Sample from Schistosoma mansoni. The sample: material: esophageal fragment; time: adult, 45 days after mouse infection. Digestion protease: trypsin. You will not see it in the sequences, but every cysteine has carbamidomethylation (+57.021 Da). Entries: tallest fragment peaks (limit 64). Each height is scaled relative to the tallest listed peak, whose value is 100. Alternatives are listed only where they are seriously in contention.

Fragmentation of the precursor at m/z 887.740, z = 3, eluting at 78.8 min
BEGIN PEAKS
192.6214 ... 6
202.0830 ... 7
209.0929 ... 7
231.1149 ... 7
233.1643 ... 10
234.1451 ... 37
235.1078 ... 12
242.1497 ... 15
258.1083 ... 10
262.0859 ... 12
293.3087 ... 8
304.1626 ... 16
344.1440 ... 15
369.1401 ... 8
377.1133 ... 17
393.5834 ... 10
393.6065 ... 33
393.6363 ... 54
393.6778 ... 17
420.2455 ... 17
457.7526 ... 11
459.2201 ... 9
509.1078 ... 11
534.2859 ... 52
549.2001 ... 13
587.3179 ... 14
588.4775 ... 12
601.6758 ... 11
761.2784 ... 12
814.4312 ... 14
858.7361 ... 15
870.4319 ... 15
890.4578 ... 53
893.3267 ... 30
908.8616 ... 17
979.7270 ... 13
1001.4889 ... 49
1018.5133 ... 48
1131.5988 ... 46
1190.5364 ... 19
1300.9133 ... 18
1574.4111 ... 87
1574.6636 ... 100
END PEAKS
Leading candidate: M[Oxidation]NDATTQDFLDDFLQEQVNSVSK
ID confidence: 0.90
Chemical formula: C112H173N29O44S
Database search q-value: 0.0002
Neutral mass: 2660.198 Da
Explained peaks: y2 (234.15) | b2 (262.09) | int(LDD) (344.14) | b3 (377.11) | y4 (420.25) | y5 (534.29) | b5 (549.20) | b7-NH3 (761.28) | y8 (890.46) | b8 (893.33) | y9-NH3 (1001.49) | y9 (1018.51) | y10 (1131.60)